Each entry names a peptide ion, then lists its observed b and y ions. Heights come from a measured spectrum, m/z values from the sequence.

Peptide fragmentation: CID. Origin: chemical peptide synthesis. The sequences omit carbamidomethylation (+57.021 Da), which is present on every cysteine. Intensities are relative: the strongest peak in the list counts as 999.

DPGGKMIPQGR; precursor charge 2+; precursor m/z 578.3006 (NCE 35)
175.119 7 y1
213.087 1 b2
228.116 1 b5^2
232.140 6 y2
270.108 1 b3
327.130 4 b4
350.178 1 b7^2
351.192 2 y6^2
360.199 2 y3
415.239 4 y7^2
443.750 6 y8^2
455.225 7 b5
457.252 38 y4
472.261 26 y9^2
520.787 999 y10^2
586.265 3 b6
699.349 15 b7
701.376 24 y6
796.402 2 b8
829.471 2 y7
886.493 2 y8
924.461 5 b9
943.514 3 y9
981.482 8 b10
1040.567 1 y10

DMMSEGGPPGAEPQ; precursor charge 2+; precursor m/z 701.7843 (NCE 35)
244.129 344 y2
247.075 38 b2
373.172 50 y3
378.115 60 b3
444.209 19 y4
465.147 75 b4
501.230 36 y5
594.190 250 b5
598.283 61 y6
651.211 133 b6
695.336 315 y7
708.233 33 b7
752.357 150 y8
805.286 37 b8
809.379 595 y9
902.338 33 b9
938.421 175 y10
959.360 39 b10
1025.453 245 y11
1030.397 172 b11
1156.494 9 y12
1159.439 999 b12
1256.492 12 b13
1287.534 7 y13

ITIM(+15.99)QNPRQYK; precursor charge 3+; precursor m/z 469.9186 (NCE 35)
147.113 3 y1
215.139 117 b2
297.672 1 y4^2
310.176 34 y2
328.223 3 b3
346.198 11 y5^2
403.219 15 y6^2
438.235 10 y3
467.249 1 y7^2
475.258 3 b4
485.761 1 b8^2
540.766 198 y8^2
549.790 3 b9^2
594.336 1 y4
597.308 999 y9^2
603.317 3 b5
631.322 14 b10^2
647.832 470 y10^2
691.389 6 y5
717.360 1 b6
805.432 1 y6
933.490 3 y7
1080.526 1 y8
1098.572 1 b9

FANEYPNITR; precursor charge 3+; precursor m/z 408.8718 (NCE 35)
175.119 559 y1
195.129 12 y3^2
219.113 38 b2
252.150 17 y4^2
276.167 51 y2
300.677 999 y5^2
333.156 44 b3
382.208 139 y6^2
389.251 213 y3
446.730 22 y7^2
462.198 509 b4
503.294 194 y4
539.270 32 y9^2
600.346 304 y5
625.262 515 b5
722.314 14 b6
763.410 5 y6
836.357 17 b7

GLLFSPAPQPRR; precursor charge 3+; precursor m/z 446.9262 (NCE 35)
166.114 1 y2^2
171.113 74 b2
175.119 2 y1
284.197 145 b3
327.196 9 y5^2
331.220 1 y2
362.714 5 y6^2
411.241 281 y7^2
428.273 20 y3
431.265 96 b4
454.757 423 y8^2
518.297 70 b5
528.291 999 y9^2
556.331 3 y4
582.830 1 b11^2
584.833 779 y10^2
615.350 1 b6
641.375 8 y11^2
653.384 1 y5
686.387 1 b7
724.421 1 y6
783.440 1 b8

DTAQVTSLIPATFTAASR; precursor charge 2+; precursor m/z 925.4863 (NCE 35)
262.151 3 y2
288.119 6 b3
333.188 21 y3
404.225 24 y4
416.178 19 b4
461.243 3 y9^2
505.273 45 y5
515.246 103 b5
574.327 3 y11^2
616.294 58 b6
652.341 80 y6
668.367 15 y13^2
703.326 55 b7
753.389 73 y7
781.930 44 y15^2
816.410 464 b8
817.449 69 y16^2
824.426 28 y8
867.973 23 y17^2
921.479 260 y9
929.494 23 b9
1026.547 10 b10
1034.563 999 y10
1097.584 21 b11
1147.647 223 y11
1198.631 33 b12
1234.679 165 y12
1335.727 293 y13
1345.700 17 b13
1434.795 51 y14
1446.747 7 b14
1517.785 23 b15
1562.854 1 y15
1588.822 30 b16
1675.854 14 b17

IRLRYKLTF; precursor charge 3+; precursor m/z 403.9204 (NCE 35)
166.086 583 y1
192.142 3 b3^2
267.134 153 y2
270.192 79 b2
336.192 7 y5^2
351.724 24 b5^2
380.218 6 y3
383.277 423 b3
414.242 2 y6^2
415.772 240 b6^2
470.784 74 y7^2
472.314 365 b7^2
508.313 9 y4
522.837 999 b8^2
539.378 10 b4
548.835 3 y8^2
671.376 20 y5
702.441 6 b5
830.536 3 b6

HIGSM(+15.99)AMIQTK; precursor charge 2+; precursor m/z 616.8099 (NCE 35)
248.160 47 y2
251.150 304 b2
307.142 6 b6^2
308.172 12 b3
346.194 2 y6^2
372.662 12 b7^2
376.219 50 y3
395.204 10 b4
419.712 8 y7^2
429.204 19 b8^2
463.228 16 y8^2
489.303 69 y4
493.233 13 b9^2
542.239 29 b5
543.757 36 b10^2
548.280 142 y10^2
620.344 6 y5
691.381 55 y6
744.317 88 b7
838.416 25 y7
857.401 130 b8
925.448 50 y8
982.470 999 y9
985.459 122 b9
1086.507 53 b10
1095.554 113 y10

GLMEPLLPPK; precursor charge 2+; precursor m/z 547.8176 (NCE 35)
171.113 14 b2
244.166 30 y2
284.197 1 y5^2
302.153 36 b3
332.723 10 y6^2
341.218 874 y3
397.245 3 y7^2
431.196 120 b4
454.302 39 y4
462.765 313 y8^2
519.307 13 y9^2
528.249 6 b5
567.386 4 y5
641.333 29 b6
664.439 307 y6
754.417 999 b7
793.482 160 y7
851.470 10 b8
924.522 158 y8
948.522 7 b9

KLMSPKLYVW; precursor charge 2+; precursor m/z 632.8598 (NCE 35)
205.097 408 y1
242.186 105 b2
279.159 12 b5^2
304.166 258 y2
343.207 99 b6^2
373.227 276 b3
399.749 36 b7^2
403.234 31 y6^2
460.259 320 b4
467.229 139 y3
481.281 59 b8^2
512.270 67 y8^2
530.815 891 b9^2
557.312 98 b5
580.313 77 y4
685.407 172 b6
708.408 44 y5
798.491 198 b7
805.461 360 y6
892.493 277 y7
961.554 589 b8
1023.533 494 y8
1060.622 999 b9
1136.617 383 y9

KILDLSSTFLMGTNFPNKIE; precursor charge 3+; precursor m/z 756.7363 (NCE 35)
242.186 11 b2
261.145 41 y2
355.270 4 b3
374.205 18 y6^2
379.226 2 b7^2
389.239 21 y3
431.227 24 y7^2
470.297 16 b4
481.751 10 y8^2
503.282 18 y4
503.284 18 b9^2
510.261 16 y9^2
559.826 30 b10^2
575.782 20 y10^2
583.381 29 b5
600.335 184 y5
625.347 89 b11^2
632.324 26 y11^2
670.413 478 b6
704.381 36 b13^2
705.858 35 y12^2
747.404 157 y6
761.403 14 b14^2
834.937 265 b15^2
843.414 43 y15^2
858.493 16 b8
861.446 17 y7
883.463 17 b16^2
940.485 76 b17^2
957.469 17 y17^2
962.494 16 y8
1004.532 768 b18^2
1005.562 305 b9
1014.011 80 y18^2
1019.516 31 y9
1061.074 999 b19^2
1070.553 18 y19^2
1118.646 38 b10
1150.556 9 y10
1249.686 24 b11
1306.708 6 b12
1407.755 1 b13
1410.709 1 y12
1521.798 5 b14
1668.867 4 b15